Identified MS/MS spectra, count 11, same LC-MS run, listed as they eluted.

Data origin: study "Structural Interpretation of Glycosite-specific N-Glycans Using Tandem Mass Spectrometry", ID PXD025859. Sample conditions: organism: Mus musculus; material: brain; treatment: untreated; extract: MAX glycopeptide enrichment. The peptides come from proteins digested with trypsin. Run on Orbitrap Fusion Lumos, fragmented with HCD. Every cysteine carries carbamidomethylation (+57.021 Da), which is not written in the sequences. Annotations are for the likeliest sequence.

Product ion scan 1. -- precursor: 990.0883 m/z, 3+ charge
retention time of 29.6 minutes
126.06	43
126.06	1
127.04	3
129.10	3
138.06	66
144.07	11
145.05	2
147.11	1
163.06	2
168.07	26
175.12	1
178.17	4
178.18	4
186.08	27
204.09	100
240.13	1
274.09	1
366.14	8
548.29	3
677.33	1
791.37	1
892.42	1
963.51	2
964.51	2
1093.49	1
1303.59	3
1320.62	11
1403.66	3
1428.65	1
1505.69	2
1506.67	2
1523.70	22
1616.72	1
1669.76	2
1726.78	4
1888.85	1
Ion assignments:
y1 147.11
y5 548.29
y6 677.33
y7 791.37
y8 892.42
y10 1093.49
y1-H2O 129.10
HexNAc fragment oxonium 138.06
HexNAc fragment oxonium 144.07
HexNAc-2H2O oxonium 168.07
HexNAc-H2O oxonium 186.08
HexNAc oxonium 204.09
HexHexNAc oxonium 366.14
Y0 1320.62
Y1 1523.70
Y1+Fuc 1669.76
Y2 1726.78
Y3 1888.85
Match: INNSTNEGMNVK + an N-glycan of composition HexNAc5Hex3Fuc1 (+1647.613 Da) (site open) [good, 90%]

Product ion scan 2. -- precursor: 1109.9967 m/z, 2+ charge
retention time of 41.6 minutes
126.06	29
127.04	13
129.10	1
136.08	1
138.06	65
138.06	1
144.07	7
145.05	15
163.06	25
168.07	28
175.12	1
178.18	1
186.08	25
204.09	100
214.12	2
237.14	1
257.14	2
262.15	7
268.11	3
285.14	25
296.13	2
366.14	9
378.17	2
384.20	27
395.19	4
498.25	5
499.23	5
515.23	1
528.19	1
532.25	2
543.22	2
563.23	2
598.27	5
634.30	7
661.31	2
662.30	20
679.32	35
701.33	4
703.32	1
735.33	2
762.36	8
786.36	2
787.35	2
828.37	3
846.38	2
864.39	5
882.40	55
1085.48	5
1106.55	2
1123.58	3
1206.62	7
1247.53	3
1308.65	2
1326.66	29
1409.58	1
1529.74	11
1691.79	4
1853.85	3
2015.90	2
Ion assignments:
y1 175.12
y2 262.15
HexNAc fragment oxonium 138.06
HexNAc fragment oxonium 144.07
HexNAc-2H2O oxonium 168.07
HexNAc-H2O oxonium 186.08
HexNAc oxonium 204.09
HexHexNAc oxonium 366.14
Hex2HexNAc oxonium 528.19
Y3²⁺ 846.38
Y0 1123.58
Y1 1326.66
Y2 1529.74
Y3 1691.79
Y4 1853.85
Y5 2015.90
immonium Y 136.08
Match: LAYATIN(HexNAc3Hex3)DSR [good, 90%]
Modifications: an N-glycan of composition HexNAc3Hex3 on N7 | Molecular formula: C90H147N17O47 | Precursor error: +6.9 ppm

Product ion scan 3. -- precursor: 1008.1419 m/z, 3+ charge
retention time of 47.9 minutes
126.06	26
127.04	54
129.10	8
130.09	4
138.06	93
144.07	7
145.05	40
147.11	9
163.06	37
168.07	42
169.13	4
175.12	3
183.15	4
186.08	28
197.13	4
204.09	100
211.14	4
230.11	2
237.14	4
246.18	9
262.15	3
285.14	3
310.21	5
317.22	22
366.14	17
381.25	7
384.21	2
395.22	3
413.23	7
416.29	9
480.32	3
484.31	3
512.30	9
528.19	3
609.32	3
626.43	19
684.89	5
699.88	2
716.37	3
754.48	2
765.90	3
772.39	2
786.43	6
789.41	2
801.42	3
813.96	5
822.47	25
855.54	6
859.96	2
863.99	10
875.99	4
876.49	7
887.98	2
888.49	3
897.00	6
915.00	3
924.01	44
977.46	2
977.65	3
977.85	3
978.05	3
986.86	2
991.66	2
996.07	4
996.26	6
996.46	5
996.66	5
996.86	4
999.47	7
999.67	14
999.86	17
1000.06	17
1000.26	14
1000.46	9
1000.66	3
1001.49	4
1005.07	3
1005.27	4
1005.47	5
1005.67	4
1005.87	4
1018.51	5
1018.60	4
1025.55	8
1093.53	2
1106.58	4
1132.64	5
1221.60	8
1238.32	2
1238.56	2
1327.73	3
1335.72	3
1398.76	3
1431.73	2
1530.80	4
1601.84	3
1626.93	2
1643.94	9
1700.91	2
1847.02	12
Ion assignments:
y1 147.11
y2 246.18
y3 317.22
y4 416.29
y6 626.43
y7 754.48
y8 855.54
y9 1018.60
y10 1132.64
y12²⁺ 684.89
b3 413.23
b4 512.30
b6 789.41
b8 1018.51
b11 1327.73
b12 1398.76
b12²⁺ 699.88
y1-H2O 129.10
y1-NH3 130.09
b3-H2O 395.22
b5-NH3 609.32
b6-NH3 772.39
b8-NH3 1001.49
a4 484.31
HexNAc fragment oxonium 138.06
HexNAc fragment oxonium 144.07
HexNAc-2H2O oxonium 168.07
HexNAc-H2O oxonium 186.08
HexNAc oxonium 204.09
HexHexNAc oxonium 366.14
Hex2HexNAc oxonium 528.19
Y0²⁺ 822.47
Y1²⁺ 924.01
Y2²⁺ 1025.55
Y3²⁺ 1106.58
Y0 1643.94
Y1 1847.02
int PL-CO 183.15
int PL 211.14
int TQ 230.11
int HV 237.14
int FH 285.14
int PLV 310.21
int PLVA 381.25
int FHV 384.21
int PLVAV 480.32
Match: KFHVN(HexNAc2Hex6)YTQPLVAVK [good, 90%]
Modifications: an N-glycan of composition HexNAc2Hex6 on N5 | Molecular formula: C130H208N22O59 | Precursor error: +2.9 ppm

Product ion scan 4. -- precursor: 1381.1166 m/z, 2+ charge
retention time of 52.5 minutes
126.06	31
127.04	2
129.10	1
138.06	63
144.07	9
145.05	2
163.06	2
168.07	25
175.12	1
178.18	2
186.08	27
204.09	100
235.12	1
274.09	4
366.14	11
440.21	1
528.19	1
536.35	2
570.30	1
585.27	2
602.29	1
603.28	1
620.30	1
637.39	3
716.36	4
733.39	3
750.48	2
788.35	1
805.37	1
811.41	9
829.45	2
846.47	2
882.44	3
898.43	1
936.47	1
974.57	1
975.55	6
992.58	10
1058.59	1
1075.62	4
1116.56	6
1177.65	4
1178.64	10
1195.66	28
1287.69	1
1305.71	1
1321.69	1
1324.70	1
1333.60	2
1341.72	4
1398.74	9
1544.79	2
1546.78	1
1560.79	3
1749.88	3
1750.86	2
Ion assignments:
y4 536.35
y5 637.39
y6 750.48
b5 620.30
b6 733.39
b7 846.47
y1-H2O 129.10
b4-NH3 440.21
b5-H2O 602.29
b5-NH3 603.28
b6-NH3 716.36
b7-NH3 829.45
HexNAc fragment oxonium 138.06
HexNAc fragment oxonium 144.07
HexNAc-2H2O oxonium 168.07
HexNAc-H2O oxonium 186.08
HexNAc oxonium 204.09
HexHexNAc oxonium 366.14
Hex2HexNAc oxonium 528.19
Y0 992.58
Y1 1195.66
Y1+Fuc 1341.72
Y2 1398.74
Y2+Fuc 1544.79
Y3 1560.79
Match: QN(HexNAc4Hex5Fuc1)ITYLLK [good, 90%]
Modifications: an N-glycan of composition HexNAc4Hex5Fuc1 on N2 | Molecular formula: C114H189N15O62 | Precursor error: +3.2 ppm

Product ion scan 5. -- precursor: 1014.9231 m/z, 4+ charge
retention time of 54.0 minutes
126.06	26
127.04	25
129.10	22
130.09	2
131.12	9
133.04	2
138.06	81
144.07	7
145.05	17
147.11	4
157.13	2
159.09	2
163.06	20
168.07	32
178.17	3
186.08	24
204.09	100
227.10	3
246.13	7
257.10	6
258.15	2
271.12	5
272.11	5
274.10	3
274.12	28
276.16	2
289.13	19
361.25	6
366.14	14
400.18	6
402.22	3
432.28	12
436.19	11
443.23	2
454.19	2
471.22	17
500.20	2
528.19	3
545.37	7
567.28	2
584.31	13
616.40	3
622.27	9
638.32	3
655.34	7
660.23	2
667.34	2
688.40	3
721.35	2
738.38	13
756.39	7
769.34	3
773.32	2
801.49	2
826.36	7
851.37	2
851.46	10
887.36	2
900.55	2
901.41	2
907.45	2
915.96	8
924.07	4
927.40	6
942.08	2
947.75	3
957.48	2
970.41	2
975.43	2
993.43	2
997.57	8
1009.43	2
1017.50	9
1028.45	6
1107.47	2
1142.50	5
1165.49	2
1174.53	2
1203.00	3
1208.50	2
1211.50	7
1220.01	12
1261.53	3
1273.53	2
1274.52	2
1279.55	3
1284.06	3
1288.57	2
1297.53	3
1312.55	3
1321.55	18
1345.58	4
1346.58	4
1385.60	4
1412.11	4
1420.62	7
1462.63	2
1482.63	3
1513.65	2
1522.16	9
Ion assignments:
y1 147.11
y2 276.16
y3 436.19
y4 622.27
y5 769.34
y6 826.36
y7 927.40
y8 1028.45
y9 1142.50
y10 1279.55
y15²⁺ 970.41
y20²⁺ 1220.01
y21²⁺ 1284.06
b2 274.12
b3 402.22
b8 901.41
b10 1174.53
b11 1288.57
y1-H2O 129.10
y1-NH3 130.09
y2-H2O 258.15
y10-H2O 1261.53
y20-NH3²⁺ 1211.50
b21-NH3²⁺ 1274.52
a2 246.13
HexNAc fragment oxonium 138.06
HexNAc fragment oxonium 144.07
HexNAc-2H2O oxonium 168.07
HexNAc-H2O oxonium 186.08
HexNAc oxonium 204.09
HexHexNAc oxonium 366.14
Hex2HexNAc oxonium 528.19
Y0²⁺ 1420.62
Y1²⁺ 1522.16
int PE 227.10
int CK 289.13
int PESGE 500.20
int PESGEC 660.23
immonium C(cam) 133.04
immonium W 159.09
Match: ICKPESGECINCLHN(HexNAc2Hex5)TTGFWCEK [good, 90%]
Modifications: an N-glycan of composition HexNAc2Hex5 on N15 | Molecular formula: C165H258N36O74S4 | Precursor error: +5.4 ppm | Protein's organism: Mus musculus

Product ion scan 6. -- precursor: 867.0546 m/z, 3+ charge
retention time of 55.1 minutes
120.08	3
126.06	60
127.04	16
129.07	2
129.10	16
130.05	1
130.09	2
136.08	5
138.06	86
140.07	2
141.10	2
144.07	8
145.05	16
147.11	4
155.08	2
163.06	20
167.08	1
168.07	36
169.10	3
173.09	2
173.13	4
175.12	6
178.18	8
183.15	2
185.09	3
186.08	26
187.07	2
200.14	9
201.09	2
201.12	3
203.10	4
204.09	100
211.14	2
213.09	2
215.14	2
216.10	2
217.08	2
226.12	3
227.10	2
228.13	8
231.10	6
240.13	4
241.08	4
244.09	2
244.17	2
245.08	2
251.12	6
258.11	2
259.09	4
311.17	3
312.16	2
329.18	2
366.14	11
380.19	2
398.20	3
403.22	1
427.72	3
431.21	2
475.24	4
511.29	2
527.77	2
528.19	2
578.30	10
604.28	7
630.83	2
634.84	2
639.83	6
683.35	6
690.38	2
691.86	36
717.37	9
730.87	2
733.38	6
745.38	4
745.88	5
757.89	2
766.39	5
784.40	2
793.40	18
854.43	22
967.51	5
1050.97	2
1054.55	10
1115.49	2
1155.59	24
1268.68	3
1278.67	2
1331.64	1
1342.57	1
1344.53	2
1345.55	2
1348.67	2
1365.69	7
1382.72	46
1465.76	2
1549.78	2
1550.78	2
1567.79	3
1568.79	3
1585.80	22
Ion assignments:
y1 175.12
y3 475.24
y4 604.28
y5 717.37
y6 854.43
y6²⁺ 427.72
y7 967.51
y8 1054.55
y8²⁺ 527.77
y9 1155.59
y9²⁺ 578.30
y10 1268.68
y10²⁺ 634.84
b2 228.13
b3 329.18
b3-H2O 311.17
b3-NH3 312.16
b4-H2O 398.20
b5-H2O 511.29
a2 200.14
HexNAc fragment oxonium 138.06
HexNAc fragment oxonium 144.07
HexNAc-2H2O oxonium 168.07
HexNAc-H2O oxonium 186.08
HexNAc oxonium 204.09
HexHexNAc oxonium 366.14
Hex2HexNAc oxonium 528.19
Y0²⁺ 691.86
Y1²⁺ 793.40
Y0 1382.72
Y1 1585.80
int SI-CO 173.13
int SI 201.12
int IT 215.14
int EN-CO 216.10
int EN 244.09
int HIE 380.19
Match: N(HexNAc2Hex5)ITSIHIENWR [good, 90%]
Modifications: an N-glycan of composition HexNAc2Hex5 on N1 | Molecular formula: C107H171N21O53 | Precursor error: +3.4 ppm

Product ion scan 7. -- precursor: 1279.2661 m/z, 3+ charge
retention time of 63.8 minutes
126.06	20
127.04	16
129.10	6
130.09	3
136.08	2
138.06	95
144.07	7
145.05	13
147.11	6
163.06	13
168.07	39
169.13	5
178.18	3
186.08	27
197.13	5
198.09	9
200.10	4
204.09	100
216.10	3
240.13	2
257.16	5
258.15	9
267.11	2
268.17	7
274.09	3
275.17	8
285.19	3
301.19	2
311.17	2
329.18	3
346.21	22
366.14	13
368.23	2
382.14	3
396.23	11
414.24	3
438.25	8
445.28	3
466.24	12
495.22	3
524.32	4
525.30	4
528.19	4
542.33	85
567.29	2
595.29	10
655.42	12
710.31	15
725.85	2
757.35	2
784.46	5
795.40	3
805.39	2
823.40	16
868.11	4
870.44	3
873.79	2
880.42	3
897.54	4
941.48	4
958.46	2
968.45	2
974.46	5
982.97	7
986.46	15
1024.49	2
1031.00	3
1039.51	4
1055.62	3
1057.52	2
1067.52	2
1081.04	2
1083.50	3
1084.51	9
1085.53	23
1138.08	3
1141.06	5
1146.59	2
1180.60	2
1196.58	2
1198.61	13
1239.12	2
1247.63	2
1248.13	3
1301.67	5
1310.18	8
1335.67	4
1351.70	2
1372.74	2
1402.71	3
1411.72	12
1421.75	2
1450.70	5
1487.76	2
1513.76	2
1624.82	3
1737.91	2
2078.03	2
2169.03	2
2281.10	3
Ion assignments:
y1 147.11
y2 275.17
y3 346.21
y4 445.28
y5 542.33
y6 655.42
y7 784.46
y8 897.54
y10 1055.62
y13 1421.75
b3 216.10
b4 329.18
b5 466.24
b6 595.29
b7 710.31
b8 823.40
b9 986.46
b10 1085.53
b11 1198.61
b12 1335.67
b13 1450.70
b13²⁺ 725.85
b18²⁺ 982.97
b19 2078.03
b19²⁺ 1039.51
y1-H2O 129.10
y1-NH3 130.09
y2-H2O 257.16
y2-NH3 258.15
y5-NH3 525.30
b3-H2O 198.09
b4-H2O 311.17
b8-H2O 805.39
b9-H2O 968.45
b10-H2O 1067.52
b11-H2O 1180.60
b18-NH3²⁺ 974.46
b19-NH3²⁺ 1031.00
a4 301.19
a5 438.25
a6 567.29
a8 795.40
a9 958.46
HexNAc fragment oxonium 138.06
HexNAc fragment oxonium 144.07
HexNAc-2H2O oxonium 168.07
HexNAc-H2O oxonium 186.08
HexNAc oxonium 204.09
HexHexNAc oxonium 366.14
Hex2HexNAc oxonium 528.19
Y0³⁺ 873.79
Y1³⁺ 941.48
Y0²⁺ 1310.18
Y1²⁺ 1411.72
int PV-CO 169.13
int PV 197.13
int AQ 200.10
int HE 267.11
int PVA 268.17
int HED 382.14
int PVAQ 396.23
int LHED 495.22
immonium Y 136.08
Match: GSALHEDIYVLHDN(HexNAc2Hex5)GTLEIPVAQK [good, 90%]
Modifications: an N-glycan of composition HexNAc2Hex5 on N14 | Molecular formula: C162H259N33O73 | Precursor error: +5.1 ppm | Protein's organism: Mus musculus

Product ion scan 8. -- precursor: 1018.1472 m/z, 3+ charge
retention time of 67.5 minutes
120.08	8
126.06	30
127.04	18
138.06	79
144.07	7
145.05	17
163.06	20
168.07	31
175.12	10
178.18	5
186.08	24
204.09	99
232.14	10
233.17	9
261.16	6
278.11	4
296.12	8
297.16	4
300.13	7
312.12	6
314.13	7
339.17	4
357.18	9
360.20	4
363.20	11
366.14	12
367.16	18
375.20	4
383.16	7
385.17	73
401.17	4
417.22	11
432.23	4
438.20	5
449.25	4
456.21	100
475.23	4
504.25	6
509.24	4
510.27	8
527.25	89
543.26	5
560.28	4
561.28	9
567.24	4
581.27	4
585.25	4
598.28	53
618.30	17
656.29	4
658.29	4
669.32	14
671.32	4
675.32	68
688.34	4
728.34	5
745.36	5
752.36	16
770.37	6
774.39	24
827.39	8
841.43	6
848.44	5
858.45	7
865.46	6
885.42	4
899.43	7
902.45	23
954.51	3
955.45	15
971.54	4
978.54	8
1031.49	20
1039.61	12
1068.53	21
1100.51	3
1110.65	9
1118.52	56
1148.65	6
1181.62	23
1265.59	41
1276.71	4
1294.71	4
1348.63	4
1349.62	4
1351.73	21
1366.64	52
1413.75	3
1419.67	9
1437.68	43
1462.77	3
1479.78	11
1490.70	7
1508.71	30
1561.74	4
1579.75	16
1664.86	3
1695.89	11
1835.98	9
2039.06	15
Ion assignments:
y1 175.12
y3 363.20
y4 510.27
y7 865.46
y8 978.54
y10 1148.65
y11 1276.71
b2 261.16
b3 375.20
b4 432.23
b5 560.28
b6 688.34
b7 745.36
b8 858.45
b9 971.54
b5-NH3 543.26
b6-NH3 671.32
b7-NH3 728.34
b8-NH3 841.43
b9-NH3 954.51
a2 233.17
HexNAc fragment oxonium 138.06
HexNAc fragment oxonium 144.07
HexNAc-2H2O oxonium 168.07
HexNAc-H2O oxonium 186.08
HexNAc oxonium 204.09
HexHexNAc oxonium 366.14
Y0 1835.98
Y1 2039.06
int NGQ 300.13
immonium F 120.08
Match: LFNGQQGIIIQNFSTR plus an N-glycan near 1216 Da; its composition is open [good, 90%]

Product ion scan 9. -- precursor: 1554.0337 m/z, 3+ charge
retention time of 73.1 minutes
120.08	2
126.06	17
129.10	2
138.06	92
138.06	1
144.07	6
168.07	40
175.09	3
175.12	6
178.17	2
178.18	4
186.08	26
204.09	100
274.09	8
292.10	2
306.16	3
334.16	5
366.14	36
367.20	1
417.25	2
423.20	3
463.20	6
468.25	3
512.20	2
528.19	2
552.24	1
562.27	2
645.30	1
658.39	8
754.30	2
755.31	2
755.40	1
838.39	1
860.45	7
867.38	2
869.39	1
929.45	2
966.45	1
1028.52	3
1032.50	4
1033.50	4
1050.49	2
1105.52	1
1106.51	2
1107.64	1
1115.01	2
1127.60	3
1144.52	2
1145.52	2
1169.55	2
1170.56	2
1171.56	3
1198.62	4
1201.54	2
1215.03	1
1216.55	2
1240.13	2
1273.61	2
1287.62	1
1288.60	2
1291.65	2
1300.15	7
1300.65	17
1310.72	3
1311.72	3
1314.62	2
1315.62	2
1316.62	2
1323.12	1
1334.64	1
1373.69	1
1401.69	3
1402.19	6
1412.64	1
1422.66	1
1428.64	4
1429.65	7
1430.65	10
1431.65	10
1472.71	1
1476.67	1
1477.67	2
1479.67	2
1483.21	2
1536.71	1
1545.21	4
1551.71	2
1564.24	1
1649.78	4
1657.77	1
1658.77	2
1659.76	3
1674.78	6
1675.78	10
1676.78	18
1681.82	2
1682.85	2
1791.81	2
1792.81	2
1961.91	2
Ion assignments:
y3 367.20
y4 468.25
y7 755.40
b7 929.45
b8 1028.52
b9 1127.60
b10 1198.62
b11 1311.72
y1-H2O 129.10
HexNAc fragment oxonium 138.06
HexNAc fragment oxonium 144.07
HexNAc-2H2O oxonium 168.07
HexNAc-H2O oxonium 186.08
HexNAc oxonium 204.09
HexHexNAc oxonium 366.14
HexHexNAcFuc oxonium 512.20
Hex2HexNAc oxonium 528.19
Y1²⁺ 1300.15
Y2²⁺ 1401.69
Y1²⁺ 13C 1300.65
Y2²⁺ 13C 1402.19
Match: YIITWDHVVALSNESTVTGYK carrying about 2264 Da of N-glycan of unsettled composition [good, 90%]

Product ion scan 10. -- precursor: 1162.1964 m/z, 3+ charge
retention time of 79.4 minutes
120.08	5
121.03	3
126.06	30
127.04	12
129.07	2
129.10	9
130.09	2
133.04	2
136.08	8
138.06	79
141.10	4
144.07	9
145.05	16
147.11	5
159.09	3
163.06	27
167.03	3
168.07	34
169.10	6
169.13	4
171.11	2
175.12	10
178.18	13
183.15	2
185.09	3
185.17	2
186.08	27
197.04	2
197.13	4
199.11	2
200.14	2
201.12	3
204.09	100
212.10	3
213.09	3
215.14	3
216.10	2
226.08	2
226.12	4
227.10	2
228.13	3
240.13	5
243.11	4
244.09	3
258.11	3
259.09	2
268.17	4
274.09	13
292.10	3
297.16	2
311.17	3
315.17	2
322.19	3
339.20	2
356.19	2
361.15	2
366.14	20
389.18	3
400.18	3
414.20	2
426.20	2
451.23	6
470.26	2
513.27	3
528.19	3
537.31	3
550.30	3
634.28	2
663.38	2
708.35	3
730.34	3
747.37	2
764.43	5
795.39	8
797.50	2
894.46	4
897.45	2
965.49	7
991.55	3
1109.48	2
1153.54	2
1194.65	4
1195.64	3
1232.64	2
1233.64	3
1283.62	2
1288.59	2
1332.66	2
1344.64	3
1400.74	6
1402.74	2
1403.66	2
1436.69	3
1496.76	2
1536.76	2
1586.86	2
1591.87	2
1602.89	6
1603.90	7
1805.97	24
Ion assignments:
y1 175.12
y2 322.19
y3 451.23
y3²⁺ 226.12
y4 550.30
y5 663.38
y6 764.43
y8 991.55
b4 400.18
b5 513.27
y9-NH3²⁺ 537.31
HexNAc fragment oxonium 138.06
HexNAc fragment oxonium 144.07
HexNAc-2H2O oxonium 168.07
HexNAc-H2O oxonium 186.08
HexNAc oxonium 204.09
NeuAc-H2O oxonium 274.09
NeuAc oxonium 292.10
HexHexNAc oxonium 366.14
Hex2HexNAc oxonium 528.19
Y0 1602.89
Y1 1805.97
int LT-H2O 197.13
int NL-CO 200.14
int LT 215.14
int NL 228.13
int DGQL 414.20
immonium F 120.08
Y0 13C 1603.90
Match: VDGQLVNLTLVEFR carrying about 1882 Da of N-glycan of unsettled composition [good, 90%]

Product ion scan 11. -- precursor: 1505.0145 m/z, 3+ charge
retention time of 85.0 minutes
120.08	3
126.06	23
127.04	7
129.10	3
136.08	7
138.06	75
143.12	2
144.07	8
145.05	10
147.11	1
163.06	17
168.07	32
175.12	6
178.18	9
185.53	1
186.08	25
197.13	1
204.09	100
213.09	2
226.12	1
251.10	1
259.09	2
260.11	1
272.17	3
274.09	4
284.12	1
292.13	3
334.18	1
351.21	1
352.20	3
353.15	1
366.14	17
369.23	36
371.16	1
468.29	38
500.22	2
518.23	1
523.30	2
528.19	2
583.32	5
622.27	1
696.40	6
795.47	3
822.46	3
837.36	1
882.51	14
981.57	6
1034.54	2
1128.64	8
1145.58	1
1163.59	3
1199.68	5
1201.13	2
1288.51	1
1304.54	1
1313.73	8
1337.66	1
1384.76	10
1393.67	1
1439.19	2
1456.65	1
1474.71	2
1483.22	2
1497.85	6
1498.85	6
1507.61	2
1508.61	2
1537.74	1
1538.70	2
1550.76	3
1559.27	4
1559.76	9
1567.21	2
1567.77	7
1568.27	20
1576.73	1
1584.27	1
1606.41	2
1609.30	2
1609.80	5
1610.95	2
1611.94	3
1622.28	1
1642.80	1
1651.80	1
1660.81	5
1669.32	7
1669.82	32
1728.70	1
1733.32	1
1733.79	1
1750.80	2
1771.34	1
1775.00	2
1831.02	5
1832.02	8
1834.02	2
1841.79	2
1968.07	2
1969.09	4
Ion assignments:
y1 175.12
y2 272.17
y3 369.23
y4 468.29
y5 583.32
y6 696.40
y7 795.47
y8 882.51
y9 981.57
y10 1128.64
y11 1199.68
y12 1313.73
y13 1384.76
y14 1497.85
y17 1831.02
y18 1968.07
b3 334.18
b5 622.27
b7 837.36
b11 1304.54
b15 1750.80
y3-H2O 351.21
y3-NH3 352.20
b13-NH3 1507.61
a2 143.12
HexNAc fragment oxonium 138.06
HexNAc fragment oxonium 144.07
HexNAc-2H2O oxonium 168.07
HexNAc-H2O oxonium 186.08
HexNAc oxonium 204.09
HexHexNAc oxonium 366.14
Hex2HexNAc oxonium 528.19
Y0²⁺ 1567.77
Y1²⁺ 1669.32
int VP 197.13
int YQ 292.13
immonium F 120.08
immonium Y 136.08
y14 13C 1498.85
b13-NH3 13C 1508.61
Y0²⁺ 13C 1568.27
y17 13C 1832.02
y18 13C 1969.09
Match: AVYQCNTSNEHGYLLANAFVSVLDVPPR plus an N-glycan near 1378 Da; its composition is open [good, 90%]